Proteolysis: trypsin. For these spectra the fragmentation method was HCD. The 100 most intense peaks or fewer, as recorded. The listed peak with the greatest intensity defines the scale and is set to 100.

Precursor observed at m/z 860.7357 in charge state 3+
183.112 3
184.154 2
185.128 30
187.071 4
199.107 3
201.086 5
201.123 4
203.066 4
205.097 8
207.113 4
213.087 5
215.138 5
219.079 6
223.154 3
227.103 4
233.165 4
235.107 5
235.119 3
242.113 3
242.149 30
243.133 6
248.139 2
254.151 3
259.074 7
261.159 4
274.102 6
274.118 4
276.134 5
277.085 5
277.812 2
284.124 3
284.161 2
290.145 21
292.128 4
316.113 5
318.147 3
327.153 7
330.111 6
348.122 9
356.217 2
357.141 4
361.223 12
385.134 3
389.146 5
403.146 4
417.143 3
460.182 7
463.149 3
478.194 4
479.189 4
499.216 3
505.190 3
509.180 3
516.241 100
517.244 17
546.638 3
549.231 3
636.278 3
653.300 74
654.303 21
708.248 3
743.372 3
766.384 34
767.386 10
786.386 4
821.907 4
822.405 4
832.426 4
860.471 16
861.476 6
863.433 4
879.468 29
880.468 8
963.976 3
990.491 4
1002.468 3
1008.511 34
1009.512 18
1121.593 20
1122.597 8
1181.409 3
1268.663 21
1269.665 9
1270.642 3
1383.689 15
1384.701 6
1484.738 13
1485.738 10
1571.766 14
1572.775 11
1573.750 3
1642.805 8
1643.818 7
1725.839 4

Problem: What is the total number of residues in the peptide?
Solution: Its length is 23 residues.

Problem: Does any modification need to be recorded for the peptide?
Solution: Yes. To report: oxidation on M9.

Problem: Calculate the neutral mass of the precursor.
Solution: The value is 2579.185 Da, the product of (m/z − 1.00728) and 3.

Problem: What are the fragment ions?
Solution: 516.241 (y4), 653.300 (y5), 1008.511 (y8), 766.384 (y6), 185.128 (b2), 242.149 (b3), 879.468 (y7), 290.145 (y2), 654.303 (y5 isotope), 1268.663 (y10), 1121.593 (y9), 1009.512 (y8 isotope), 517.244 (y4 isotope), 1383.689 (y11), 1571.766 (y13), 1484.738 (y12), 1572.775 (y13 isotope), 1485.738 (y12 isotope), 767.386 (y6 isotope), 1269.665 (y10 isotope), 348.122 (internal AEM[Oxidation]), 205.097 (internal GF), 1122.597 (y9 isotope), 1642.805 (y14), 880.468 (y7 isotope), 259.074 (internal EM[Oxidation]-H2O), 327.153 (y5++), 1643.818 (y14 isotope), 1384.701 (y11 isotope), 219.079 (internal M[Oxidation]A), 243.133 (internal LE), 274.102 (internal SDA), 330.111 (internal AEM[Oxidation]-H2O), 235.107 (internal FS), 215.138 (internal LE-CO), 277.085 (internal EM[Oxidation]), 276.134 (internal AGF), 316.113 (internal DAE), 201.086 (internal AE), 274.118 (internal GFS-H2O), 261.159 (internal FL), 821.907 (y14++), 1725.839 (y15-CH4SO), 786.386 (y13++), 479.189 (internal HPED), 990.491 (y8-H2O), 292.128 (internal GFS), 207.113 (internal FS-CO), 233.165 (internal FL-CO), 203.066 (internal SD), 822.405 (y14++ isotope), 187.071 (internal DA), 227.103 (internal PE), 403.146 (internal SDAE), 463.149 (internal DAEM[Oxidation]), 235.119 (internal HP), 499.216 (y4-NH3), 636.278 (y5-NH3), 199.107 (internal PE-CO), 318.147 (y5-H2O++), 356.217 (internal LEL)

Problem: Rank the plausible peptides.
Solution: IAGFSDAEM[Oxidation]ASTDFLELIHPEDR
Certainty: firm, 99%

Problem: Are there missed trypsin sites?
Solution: The peptide contains none.